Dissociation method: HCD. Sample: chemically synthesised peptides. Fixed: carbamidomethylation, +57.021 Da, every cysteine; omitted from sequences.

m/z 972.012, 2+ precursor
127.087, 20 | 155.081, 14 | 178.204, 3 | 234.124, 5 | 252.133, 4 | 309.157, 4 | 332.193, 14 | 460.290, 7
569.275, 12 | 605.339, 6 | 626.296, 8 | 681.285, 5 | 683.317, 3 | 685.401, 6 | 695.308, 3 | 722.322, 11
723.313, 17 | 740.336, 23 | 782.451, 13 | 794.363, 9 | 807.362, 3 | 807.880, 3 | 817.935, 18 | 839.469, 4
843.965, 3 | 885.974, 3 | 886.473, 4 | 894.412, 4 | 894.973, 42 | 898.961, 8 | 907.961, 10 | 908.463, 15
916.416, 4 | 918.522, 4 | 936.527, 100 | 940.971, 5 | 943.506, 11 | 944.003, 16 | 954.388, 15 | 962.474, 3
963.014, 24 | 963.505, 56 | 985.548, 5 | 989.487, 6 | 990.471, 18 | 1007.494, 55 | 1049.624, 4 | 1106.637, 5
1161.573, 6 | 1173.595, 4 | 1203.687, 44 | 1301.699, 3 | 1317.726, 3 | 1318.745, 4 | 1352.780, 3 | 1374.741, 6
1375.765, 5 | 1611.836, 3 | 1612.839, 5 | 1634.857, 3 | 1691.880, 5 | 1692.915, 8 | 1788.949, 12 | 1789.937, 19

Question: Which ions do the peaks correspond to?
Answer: 332.193 y3, 460.290 y4, 685.401 y7, 782.451 y8, 839.469 y9, 936.527 y10, 1049.624 y11, 1106.637 y12, 1203.687 y13, 1317.726 y14, 1374.741 y15, 1634.857 y17, 817.935 y17^2, 1691.880 y18, 1788.949 y19, 894.973 y19^2, 943.506 y20^2, 155.081 b2, 252.133 b3, 309.157 b4, 569.275 b6, 626.296 b7, 740.336 b8, 894.412 b10, 1007.494 b11, 1161.573 b13, 1611.836 b18, 898.961 b20^2, 886.473 y19-NH3^2, 234.124 b3-H2O, 722.322 b8-H2O, 723.313 b8-NH3, 989.487 b11-H2O, 990.471 b11-NH3, 127.087 a2, 963.014 precursor-H2O^2, 963.505 precursor-NH3^2, 944.003 y20^2 M+1, 1612.839 b18 M+1, 1789.937 y19 M+1

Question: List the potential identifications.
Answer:
1. GPPGPYGNPGLPGPPGAKGQK, very strong